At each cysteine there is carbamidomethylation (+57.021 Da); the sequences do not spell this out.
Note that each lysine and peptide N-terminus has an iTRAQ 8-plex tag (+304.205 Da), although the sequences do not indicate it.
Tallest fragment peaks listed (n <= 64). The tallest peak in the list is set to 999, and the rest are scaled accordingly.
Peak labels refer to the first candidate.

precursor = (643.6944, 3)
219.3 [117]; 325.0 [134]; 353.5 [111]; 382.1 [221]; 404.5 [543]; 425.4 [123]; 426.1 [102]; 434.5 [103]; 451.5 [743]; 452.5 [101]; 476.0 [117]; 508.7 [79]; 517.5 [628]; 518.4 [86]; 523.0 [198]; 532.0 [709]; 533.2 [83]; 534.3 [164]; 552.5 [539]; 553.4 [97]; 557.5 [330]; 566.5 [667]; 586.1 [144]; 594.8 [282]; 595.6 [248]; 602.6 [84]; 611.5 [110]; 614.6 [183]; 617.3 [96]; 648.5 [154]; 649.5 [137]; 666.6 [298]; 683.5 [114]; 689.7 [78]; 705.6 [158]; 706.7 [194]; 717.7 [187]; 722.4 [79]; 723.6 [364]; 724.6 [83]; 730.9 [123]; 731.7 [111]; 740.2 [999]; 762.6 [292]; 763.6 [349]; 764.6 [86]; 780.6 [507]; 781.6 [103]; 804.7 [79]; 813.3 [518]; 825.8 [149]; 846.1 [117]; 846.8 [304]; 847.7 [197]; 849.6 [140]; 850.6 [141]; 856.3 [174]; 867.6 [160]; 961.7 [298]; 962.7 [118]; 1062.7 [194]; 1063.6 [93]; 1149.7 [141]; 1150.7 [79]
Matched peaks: b1 404.5, y6^2 or y1-NH3 434.5, y1 451.5, y1+i 452.5, y7-H2O^2 476.0, b2 517.5, b2+i 518.4, b7-H2O^2 523.0, b7^2 532.0, y2 552.5, y2+i 553.4, b8-H2O^2 566.5, a3 602.6, y3-H2O 648.5, y3 666.6, y4-H2O 705.6, b4 717.7, y4 723.6, y4+i 724.6, b12^2 740.2, y5-H2O 762.6, y12^2 763.6, y5 780.6, y5+i 781.6, b5 846.8, b5+i 847.7, y6-H2O 849.6, y6-NH3 850.6, y6 867.6, b6 961.7, b6+i 962.7, b7 1062.7, b7+i 1063.6, b8 1149.7, b8+i 1150.7
Proposed peptides: {"VLLSEDTSGGNTK": "almost certain, 99%"}
Modifications: only the fixed ones; Precursor error: -3.2 ppm; Bonds covered: 11 of 12; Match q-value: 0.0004

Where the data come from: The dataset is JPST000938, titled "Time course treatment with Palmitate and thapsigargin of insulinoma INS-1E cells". Organism of origin: Rattus rattus. Experimental condition: material: INS-1E insulinoma cells; strain: INS-1E. Proteins were digested with trypsin. Spectra were recorded on LTQ Orbitrap Velos using CID fragmentation. The fragment scans are low resolution (about ±0.5 m/z).